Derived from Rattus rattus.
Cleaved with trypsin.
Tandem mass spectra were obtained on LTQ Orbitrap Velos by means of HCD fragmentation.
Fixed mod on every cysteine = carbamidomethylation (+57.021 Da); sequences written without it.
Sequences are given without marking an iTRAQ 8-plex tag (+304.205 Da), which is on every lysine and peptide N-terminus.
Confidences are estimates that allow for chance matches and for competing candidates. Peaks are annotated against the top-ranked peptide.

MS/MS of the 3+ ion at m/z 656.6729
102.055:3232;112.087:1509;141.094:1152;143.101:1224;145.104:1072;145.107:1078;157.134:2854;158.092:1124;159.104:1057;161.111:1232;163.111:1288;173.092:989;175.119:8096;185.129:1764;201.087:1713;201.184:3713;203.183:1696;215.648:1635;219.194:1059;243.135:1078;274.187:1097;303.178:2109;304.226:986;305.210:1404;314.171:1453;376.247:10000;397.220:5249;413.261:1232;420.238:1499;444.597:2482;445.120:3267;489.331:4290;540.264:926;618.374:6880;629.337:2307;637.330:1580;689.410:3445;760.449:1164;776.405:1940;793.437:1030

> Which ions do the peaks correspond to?
102.055 is imm. E; 112.087 is imm. R-NH3; 158.092 is y1-NH3+; 173.092 is internal EA-CO; 175.119 is y1+; 201.087 is internal EA; 215.648 is y3++; 243.135 is internal IE; 305.210 is tag ion; 314.171 is internal IEA; 376.247 is b1+; 397.220 is y6++; 413.261 is y3-NH3+; 489.331 is b2+; 540.264 is y9++; 618.374 is b3+; 629.337 is y5-NH3+; 689.410 is b4+; 760.449 is b5+; 776.405 is y6-NH3+; 793.437 is y6+

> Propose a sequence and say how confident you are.
AIEAAENGDFSEVRR
Confidence: high

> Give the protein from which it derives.
Selenoprotein O (Selenoo, B2GVA1, Rattus norvegicus), residues 604 to 618; number of other genes with the same peptide: 1.

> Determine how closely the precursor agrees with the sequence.
Referenced to the computed m/z of 656.6745, the error is -2.4 ppm.

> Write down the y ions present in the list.
y1, y3, y6 and y9.